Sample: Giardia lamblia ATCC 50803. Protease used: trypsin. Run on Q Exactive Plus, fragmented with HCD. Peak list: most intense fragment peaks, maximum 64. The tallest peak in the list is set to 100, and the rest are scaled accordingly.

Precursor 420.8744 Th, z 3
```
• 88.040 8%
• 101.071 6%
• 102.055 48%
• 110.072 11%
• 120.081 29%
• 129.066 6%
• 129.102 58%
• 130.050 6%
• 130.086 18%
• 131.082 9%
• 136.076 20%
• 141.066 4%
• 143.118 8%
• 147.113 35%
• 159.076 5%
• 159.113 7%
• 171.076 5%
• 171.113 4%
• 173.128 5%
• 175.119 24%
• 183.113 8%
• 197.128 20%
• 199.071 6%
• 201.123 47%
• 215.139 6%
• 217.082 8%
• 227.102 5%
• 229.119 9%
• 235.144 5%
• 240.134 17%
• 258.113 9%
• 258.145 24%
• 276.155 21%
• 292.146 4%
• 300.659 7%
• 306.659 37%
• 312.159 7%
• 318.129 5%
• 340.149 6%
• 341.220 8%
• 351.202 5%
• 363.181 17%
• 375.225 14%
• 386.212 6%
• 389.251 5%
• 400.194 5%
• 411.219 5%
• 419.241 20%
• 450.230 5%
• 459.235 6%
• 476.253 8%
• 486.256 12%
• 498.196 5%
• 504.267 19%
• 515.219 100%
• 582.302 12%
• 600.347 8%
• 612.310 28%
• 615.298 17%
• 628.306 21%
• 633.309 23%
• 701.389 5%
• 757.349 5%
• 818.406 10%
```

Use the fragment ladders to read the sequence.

A precursor at m/z 420.8744 with charge 3+ means a neutral mass of 1259.601 Da.

Stepping through the y ions from the C-terminus, beginning from water plus a proton (19.018):
y1 147.113: +128.095 = K
y2 276.155: +129.042 = E
y3 375.225: +99.070 = V
y4 504.267: +129.042 = E
y5 633.309: +129.042 = E
Whole peptide (MH+) minus the last y ion: 627.30 = an open gap

b series from the N-terminal end, starting value H+ (1.007):
b 400.194: +399.187 = an open gap
b 515.219: +115.025 = D
b 628.306: +113.087 = L/I
b 757.349: +129.043 = E

What the steps support is <399.187>DLEEVEK; they leave the rest open. L = Leu or Ile.

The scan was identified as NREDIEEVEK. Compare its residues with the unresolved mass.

The gap of 399.187 is NRE, calculated 399.187.
The peptide's calculated mass is 1259.599 Da.

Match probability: 0.99
Fragment assignments:
ion	m/z
imm(D)	88.04
imm(E)	102.06
y1-H2O	129.10
y1-NH3	130.09
y1	147.11
b4^2	258.11
y2-H2O	258.15
y2	276.16
y3	375.23
b3	400.19
y4-H2O	486.26
b4-NH3	498.20
y4	504.27
b4	515.22
y5-H2O	615.30
b5	628.31
y5	633.31
b6	757.35